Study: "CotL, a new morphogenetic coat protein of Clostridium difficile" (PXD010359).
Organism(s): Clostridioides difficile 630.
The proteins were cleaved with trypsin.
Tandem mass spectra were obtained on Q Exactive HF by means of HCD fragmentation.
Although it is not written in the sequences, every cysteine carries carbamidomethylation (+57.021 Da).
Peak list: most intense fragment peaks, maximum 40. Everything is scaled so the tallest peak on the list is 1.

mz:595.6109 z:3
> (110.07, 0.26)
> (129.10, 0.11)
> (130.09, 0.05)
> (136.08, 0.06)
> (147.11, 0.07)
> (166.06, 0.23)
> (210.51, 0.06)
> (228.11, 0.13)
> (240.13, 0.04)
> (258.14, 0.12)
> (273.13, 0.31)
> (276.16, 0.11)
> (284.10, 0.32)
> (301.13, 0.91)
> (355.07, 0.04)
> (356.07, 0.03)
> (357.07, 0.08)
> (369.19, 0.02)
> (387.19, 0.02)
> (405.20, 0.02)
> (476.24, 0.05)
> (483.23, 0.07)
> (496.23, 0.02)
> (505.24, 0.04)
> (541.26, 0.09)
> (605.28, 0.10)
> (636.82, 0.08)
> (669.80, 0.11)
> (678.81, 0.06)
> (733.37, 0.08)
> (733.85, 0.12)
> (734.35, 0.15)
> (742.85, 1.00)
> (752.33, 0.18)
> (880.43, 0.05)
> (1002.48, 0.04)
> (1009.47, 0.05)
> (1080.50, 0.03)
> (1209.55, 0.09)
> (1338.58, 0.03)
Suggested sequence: YHPDRNPGDKEAEEK [very high, 99%]
Mods: none
Precursor mass error: -0.9 ppm
Bonds covered: 10 of 14
Protein: Chaperone protein DnaJ (dnaJ, Q182E7)
Position in protein: 33-47
Organism: Clostridioides difficile
Order not shown by the fragments: P3-D4, R5-N6, P7-D9
Identified fragments:
immonium H	110.07
y1-H2O	129.10
y1-NH3	130.09
immonium Y	136.08
y1	147.11
y2-H2O	258.14
a2	273.13
y2	276.16
b2	301.13
int PDR	369.19
y3-H2O	387.19
y3	405.20
y4	476.24
int PDRN	483.23
y14^3	541.26
y5	605.28
y11^2	636.82
y6	733.37
y13-H2O^2	733.85
y13-H2O^2 13C	734.35
y13^2	742.85
y9	1002.48